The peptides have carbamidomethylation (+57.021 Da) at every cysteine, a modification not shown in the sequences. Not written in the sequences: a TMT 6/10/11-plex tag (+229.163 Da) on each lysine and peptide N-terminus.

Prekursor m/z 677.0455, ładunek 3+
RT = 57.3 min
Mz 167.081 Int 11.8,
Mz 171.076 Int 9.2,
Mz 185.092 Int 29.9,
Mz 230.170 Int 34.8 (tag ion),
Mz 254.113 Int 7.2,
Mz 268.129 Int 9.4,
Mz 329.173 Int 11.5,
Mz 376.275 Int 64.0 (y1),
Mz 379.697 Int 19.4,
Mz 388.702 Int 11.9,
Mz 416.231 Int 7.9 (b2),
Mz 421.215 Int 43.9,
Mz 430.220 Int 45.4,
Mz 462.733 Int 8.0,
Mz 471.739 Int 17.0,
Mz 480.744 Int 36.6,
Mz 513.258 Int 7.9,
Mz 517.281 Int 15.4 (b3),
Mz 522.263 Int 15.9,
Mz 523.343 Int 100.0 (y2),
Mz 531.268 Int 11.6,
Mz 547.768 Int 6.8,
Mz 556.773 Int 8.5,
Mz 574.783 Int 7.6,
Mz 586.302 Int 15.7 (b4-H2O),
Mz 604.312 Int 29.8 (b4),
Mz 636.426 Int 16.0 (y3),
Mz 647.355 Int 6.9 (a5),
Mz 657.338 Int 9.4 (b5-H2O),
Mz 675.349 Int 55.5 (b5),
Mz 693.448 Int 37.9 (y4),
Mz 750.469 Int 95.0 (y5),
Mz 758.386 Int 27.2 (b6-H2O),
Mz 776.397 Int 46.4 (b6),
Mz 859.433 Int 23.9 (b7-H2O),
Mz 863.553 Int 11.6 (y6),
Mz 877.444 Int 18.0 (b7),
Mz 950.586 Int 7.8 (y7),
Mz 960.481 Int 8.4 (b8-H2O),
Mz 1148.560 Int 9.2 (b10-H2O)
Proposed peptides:
* DATSATTTTSLGGLFK: near certain
Modified residues: only the fixed ones
Molecular formula: C83[13C]8H151N19[15N]2O30
Monoisotopic mass: 2028.1145 Da
Precursor error: +0.1 ppm
Intensity explained: 67%
Backbone bonds with an ion: 13 of 15
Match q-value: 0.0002
Neutral mass: 2028.115 Da
Order not fixed by the main ion series: D1-A2

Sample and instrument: Digestion was done with trypsin.